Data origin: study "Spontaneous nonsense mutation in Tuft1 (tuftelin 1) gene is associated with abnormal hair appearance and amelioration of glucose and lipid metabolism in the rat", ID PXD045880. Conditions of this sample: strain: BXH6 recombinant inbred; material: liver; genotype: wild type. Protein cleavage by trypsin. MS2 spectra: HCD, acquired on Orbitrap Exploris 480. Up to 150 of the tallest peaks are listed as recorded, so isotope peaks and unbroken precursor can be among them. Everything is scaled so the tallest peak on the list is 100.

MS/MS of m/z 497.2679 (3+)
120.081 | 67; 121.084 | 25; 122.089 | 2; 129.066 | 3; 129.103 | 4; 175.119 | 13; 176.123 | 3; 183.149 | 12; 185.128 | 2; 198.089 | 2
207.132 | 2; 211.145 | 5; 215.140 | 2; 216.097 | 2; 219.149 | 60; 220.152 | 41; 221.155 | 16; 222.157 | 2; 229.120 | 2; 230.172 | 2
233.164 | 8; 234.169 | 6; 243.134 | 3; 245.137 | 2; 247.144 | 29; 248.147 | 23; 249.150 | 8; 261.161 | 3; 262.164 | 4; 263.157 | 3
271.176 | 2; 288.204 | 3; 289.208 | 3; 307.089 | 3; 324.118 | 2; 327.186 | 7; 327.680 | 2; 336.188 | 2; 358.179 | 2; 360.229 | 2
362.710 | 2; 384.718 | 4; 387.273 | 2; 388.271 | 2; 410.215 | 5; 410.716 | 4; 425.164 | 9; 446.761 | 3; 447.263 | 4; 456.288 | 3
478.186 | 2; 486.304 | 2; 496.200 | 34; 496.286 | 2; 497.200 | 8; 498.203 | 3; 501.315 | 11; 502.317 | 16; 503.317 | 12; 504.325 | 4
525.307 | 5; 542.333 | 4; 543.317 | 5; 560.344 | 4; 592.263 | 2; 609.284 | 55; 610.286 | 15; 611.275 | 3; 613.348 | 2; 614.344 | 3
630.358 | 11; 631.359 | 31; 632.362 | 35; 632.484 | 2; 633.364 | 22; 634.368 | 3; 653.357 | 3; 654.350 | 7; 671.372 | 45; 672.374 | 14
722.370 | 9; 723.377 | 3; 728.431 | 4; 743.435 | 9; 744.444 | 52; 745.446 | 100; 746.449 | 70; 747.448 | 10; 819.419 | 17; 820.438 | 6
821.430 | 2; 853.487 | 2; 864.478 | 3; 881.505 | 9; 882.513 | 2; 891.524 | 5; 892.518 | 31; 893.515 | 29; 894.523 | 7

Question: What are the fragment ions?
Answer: 175.119 y1; 324.118 y2; 425.164 y3; 609.284 y5; 722.370 y6; 819.419 y7; 410.215 y7^2+; 456.288 b4; 543.317 b5; 671.372 b6; 336.188 b6^2+; 384.718 b7^2+; 881.505 b8; 307.089 y2-NH3; 478.186 y4-H2O; 592.263 y5-NH3; 211.145 b2-NH3; 525.307 b5-H2O; 263.157 b5-H2O^2+; 653.357 b6-H2O; 654.350 b6-NH3; 327.186 b6-H2O^2+; 327.680 b6-NH3^2+; 864.478 b8-NH3; 176.123 y1 isotope; 410.716 y7^2+ isotope; 610.286 y5 isotope; 672.374 b6 isotope; 723.377 y6 isotope; 882.513 b8 isotope

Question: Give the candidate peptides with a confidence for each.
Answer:
* KVDLSQPLIATC(+45.99)R: 99%

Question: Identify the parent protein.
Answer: Thiosulfate sulfurtransferase (Tst, P24329), residues 237 to 249.

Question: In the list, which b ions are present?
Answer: b4, b5, b6, b7 and b8.